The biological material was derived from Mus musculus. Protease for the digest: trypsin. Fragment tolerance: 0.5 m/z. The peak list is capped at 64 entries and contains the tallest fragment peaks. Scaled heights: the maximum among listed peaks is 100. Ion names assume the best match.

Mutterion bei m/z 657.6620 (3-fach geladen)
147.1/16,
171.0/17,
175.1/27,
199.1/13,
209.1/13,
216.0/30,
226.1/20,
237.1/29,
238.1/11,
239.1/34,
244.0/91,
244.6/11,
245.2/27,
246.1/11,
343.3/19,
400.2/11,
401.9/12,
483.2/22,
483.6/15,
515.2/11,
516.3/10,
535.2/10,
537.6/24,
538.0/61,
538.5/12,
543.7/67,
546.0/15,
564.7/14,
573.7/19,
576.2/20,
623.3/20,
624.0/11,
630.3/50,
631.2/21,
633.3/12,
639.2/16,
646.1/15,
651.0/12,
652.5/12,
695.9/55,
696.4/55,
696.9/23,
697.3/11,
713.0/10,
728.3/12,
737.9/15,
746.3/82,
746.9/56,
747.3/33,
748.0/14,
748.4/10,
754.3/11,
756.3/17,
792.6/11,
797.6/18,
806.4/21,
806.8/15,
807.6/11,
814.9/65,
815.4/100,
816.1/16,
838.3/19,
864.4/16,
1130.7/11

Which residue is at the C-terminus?
R, that is, arginine.

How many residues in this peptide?
Peptide length = 17 residues.

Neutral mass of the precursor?
1969.964 Da, obtained as 3 × (m/z − 1.00728).

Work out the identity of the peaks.
175.1: y1
216.0: a2
226.1: b2-H2O
244.0: b2
343.3: b3
515.2: y4
543.7: y14 3+
573.7: y10 2+
630.3: y11 2+
695.9: y12 2+
746.3: y13 2+
815.4: y14 2+
864.4: y15 2+ or b8-H2O

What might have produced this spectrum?
NEVHTMLGQSTEEIRAR
Conf.: confident, 99%

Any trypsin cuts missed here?
The sequence shows 1: after R15.

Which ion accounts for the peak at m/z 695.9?
Peak m/z 695.9 -> y12 2+: the last 12 residues (MLGQSTEEIRAR), charge 2+.